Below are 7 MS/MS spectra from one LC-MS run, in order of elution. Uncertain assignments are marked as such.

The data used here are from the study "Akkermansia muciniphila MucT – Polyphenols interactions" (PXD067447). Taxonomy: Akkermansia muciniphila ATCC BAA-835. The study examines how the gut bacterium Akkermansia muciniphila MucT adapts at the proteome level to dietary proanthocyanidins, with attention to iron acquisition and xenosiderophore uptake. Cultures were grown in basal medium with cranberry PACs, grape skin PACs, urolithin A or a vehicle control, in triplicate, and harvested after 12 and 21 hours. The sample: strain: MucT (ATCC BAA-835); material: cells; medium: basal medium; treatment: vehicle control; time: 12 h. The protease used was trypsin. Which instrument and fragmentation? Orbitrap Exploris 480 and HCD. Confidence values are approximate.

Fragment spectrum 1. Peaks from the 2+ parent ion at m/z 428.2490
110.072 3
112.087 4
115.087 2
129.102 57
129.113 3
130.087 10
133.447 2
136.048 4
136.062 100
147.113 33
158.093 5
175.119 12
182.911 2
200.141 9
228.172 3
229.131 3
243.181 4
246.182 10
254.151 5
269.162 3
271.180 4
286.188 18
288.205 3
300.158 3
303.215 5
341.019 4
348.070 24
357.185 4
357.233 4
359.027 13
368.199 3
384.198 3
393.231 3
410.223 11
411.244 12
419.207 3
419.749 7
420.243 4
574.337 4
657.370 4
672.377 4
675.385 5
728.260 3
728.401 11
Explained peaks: -
Call: not identified

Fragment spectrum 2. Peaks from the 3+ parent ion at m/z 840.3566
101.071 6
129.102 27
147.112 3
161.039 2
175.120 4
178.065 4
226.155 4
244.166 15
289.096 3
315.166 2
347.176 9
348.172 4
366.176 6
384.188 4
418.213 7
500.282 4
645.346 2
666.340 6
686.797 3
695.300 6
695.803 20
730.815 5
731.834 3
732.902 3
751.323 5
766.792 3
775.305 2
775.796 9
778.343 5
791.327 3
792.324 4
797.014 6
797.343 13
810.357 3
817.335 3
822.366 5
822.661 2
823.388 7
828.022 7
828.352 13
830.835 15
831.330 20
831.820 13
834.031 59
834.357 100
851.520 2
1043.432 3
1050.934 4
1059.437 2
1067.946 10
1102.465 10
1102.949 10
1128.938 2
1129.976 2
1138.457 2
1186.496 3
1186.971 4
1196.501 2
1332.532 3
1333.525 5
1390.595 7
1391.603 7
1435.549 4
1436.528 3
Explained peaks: -
Call: no confident match

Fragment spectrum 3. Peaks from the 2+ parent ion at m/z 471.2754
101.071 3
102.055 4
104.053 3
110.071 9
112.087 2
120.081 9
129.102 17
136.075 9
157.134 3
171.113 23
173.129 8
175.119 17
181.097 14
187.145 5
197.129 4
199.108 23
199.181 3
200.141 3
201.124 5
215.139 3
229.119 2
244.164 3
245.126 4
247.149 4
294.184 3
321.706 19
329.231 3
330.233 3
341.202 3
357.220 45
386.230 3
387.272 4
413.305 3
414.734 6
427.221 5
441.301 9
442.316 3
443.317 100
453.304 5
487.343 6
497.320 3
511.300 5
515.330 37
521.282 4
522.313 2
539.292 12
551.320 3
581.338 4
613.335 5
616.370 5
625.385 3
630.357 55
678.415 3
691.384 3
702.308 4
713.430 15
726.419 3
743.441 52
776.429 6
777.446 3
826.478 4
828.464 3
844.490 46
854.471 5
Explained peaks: {"175.119": "y1+", "515.330": "y4+", "616.370": "y5+", "713.430": "y6+", "357.220": "y6++", "229.119": "b2+", "427.221": "b4+", "497.320": "y4-H2O+", "201.124": "a2+", "112.087": "immonium R-NH3"}
Call: DLPTK[Acetyl]GLR
Estimated confidence: low, 50%

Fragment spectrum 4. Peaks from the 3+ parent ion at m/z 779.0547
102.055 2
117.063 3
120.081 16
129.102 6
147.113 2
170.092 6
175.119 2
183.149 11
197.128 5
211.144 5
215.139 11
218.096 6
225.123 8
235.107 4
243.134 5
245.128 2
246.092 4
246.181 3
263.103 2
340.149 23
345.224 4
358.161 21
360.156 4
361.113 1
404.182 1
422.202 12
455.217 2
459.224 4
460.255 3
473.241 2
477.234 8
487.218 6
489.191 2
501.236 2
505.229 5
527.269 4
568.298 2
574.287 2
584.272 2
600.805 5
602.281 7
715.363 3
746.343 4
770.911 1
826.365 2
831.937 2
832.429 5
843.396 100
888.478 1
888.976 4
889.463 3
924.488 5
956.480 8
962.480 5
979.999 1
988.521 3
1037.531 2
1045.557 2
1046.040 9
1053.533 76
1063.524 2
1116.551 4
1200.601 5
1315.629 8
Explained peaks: {"175.119": "y1+", "574.287": "y4+", "832.429": "y14++", "235.107": "b4-NH3++", "477.234": "b8-H2O++", "102.055": "immonium E", "120.081": "immonium F"}
Call: KMPEWVAETARLDSFDK[Acetyl]NR
Estimated confidence: very low, 35%
Probably co-isolated: EIDFPIPGNDDAVR/2 at m/z 779.38, with b2+ 243.134, y3+ 345.224, b3+ 358.161, y4+ 460.255, b4+ 505.229, b5+ 602.281, b6+ 715.363, y7+ 746.343, y8+ 843.396, y9+ 956.480, y10+ 1053.533, y11+ 1200.601, y12+ 1315.629

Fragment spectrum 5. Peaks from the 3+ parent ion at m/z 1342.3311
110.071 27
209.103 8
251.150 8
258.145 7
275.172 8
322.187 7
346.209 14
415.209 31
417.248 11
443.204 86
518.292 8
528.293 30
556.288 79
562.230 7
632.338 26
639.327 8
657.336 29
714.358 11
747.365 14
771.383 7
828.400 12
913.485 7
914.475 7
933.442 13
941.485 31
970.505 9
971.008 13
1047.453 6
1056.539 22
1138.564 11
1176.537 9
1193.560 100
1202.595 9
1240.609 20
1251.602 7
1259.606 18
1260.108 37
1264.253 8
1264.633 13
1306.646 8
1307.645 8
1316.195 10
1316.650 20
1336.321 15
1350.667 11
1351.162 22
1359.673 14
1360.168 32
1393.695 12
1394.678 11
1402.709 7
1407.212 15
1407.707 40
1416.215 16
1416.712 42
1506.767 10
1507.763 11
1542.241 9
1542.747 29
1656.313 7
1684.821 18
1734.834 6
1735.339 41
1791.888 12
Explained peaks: -
Call: no peptide assigned
Part of the spectrum fits: AYAHITGGGLPENLERFLGDYGADLSIPYWDNTAAQK/3 at m/z 1341.99, with y2+ 275.172, y3+ 346.209, y4+ 417.248, b4+ 443.204, y5+ 518.292, b5+ 556.288, y6+ 632.338, b6+ 657.336, b7+ 714.358, y7+ 747.365, b8+ 771.383, b9+ 828.400, y8+ 933.442, b10+ 941.485, y10+ 1193.560, y11+ 1306.646, y13+ 1506.767

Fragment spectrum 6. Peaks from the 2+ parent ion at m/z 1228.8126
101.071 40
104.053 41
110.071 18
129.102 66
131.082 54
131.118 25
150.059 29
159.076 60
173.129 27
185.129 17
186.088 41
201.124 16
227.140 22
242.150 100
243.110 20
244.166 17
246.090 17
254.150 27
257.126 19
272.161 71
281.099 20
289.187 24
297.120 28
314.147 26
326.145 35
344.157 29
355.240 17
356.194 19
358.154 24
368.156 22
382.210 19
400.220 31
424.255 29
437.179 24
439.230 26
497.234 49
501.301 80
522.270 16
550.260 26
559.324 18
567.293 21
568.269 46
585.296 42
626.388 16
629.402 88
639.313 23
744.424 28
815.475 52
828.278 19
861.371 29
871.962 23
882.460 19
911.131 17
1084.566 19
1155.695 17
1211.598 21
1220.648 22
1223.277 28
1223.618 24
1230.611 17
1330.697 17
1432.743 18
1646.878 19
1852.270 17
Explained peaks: -
Call: unassigned

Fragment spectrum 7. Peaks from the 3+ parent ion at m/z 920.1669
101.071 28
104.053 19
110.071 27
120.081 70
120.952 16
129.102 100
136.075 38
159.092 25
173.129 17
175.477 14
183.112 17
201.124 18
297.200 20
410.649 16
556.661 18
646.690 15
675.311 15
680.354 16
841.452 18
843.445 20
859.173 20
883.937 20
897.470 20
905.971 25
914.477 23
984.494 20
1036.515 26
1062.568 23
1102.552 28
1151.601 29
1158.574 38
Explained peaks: -
Call: not identified